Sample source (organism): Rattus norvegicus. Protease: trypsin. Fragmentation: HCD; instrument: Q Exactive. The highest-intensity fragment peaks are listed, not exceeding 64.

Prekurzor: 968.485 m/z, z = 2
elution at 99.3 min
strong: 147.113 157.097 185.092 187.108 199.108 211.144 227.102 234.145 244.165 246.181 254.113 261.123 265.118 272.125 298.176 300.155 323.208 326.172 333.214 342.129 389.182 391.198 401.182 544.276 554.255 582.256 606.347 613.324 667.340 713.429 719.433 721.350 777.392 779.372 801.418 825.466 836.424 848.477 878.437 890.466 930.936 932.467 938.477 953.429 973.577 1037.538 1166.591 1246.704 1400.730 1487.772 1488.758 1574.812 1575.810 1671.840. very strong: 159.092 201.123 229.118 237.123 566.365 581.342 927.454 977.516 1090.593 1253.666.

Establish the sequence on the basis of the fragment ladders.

With a charge of 2+, the precursor at m/z 968.485 amounts to 1934.955 Da as a neutral molecule.

Series: y; read from: C-terminus; start: water plus a proton (19.018):
y1 147.113: +128.095 = K
y2 234.145: +87.032 = S
y3 333.214: +99.069 = V
y? 606.347: +273.133 = a stretch that the mass alone does not identify
y? 719.433: +113.086 = L/I
y? 848.477: +129.044 = E
y? 977.516: +129.039 = E
y? 1090.593: +113.077 = L/I
y? 1253.666: +163.073 = Y
y? 1400.730: +147.064 = F
y? 1487.772: +87.042 = S
y? 1574.812: +87.040 = S
How far from the last y ion to MH+? 361.15 = a stretch that the mass alone does not identify

From these steps alone: {361.15}SSFYLEEL{273.133}VSK. Mass does not tell L from I, so L stands for either.

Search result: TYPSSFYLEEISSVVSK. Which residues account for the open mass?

361.15 Da is TYP, whose residues add up to 361.164.
273.133 Da is SSV, whose residues add up to 273.132.
Calculated mass 1934.951 Da; observed 1934.955 Da.

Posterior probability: 0.99
Matched peaks:
| m/z | ion |
|---|---|
| 237.123 | a2 |
| 1090.593 | y10 |
| 977.516 | y9 |
| 1253.666 | y11 |
| 836.424 | y15++ |
| 1671.840 | y15 |
| 254.113 | int. PSS-H2O |
| 606.347 | y6 |
| 848.477 | y8 |
| 234.145 | y2 |
| 147.113 | y1 |
| 719.433 | y7 |
| 1487.772 | y13 |
| 582.256 | int. PSSFY |
| 272.125 | int. PSS |
| 1400.730 | y12 |
| 265.118 | b2 |
| 333.214 | y3 |
| 1575.810 | y14 isotope |
| 1574.812 | y14 |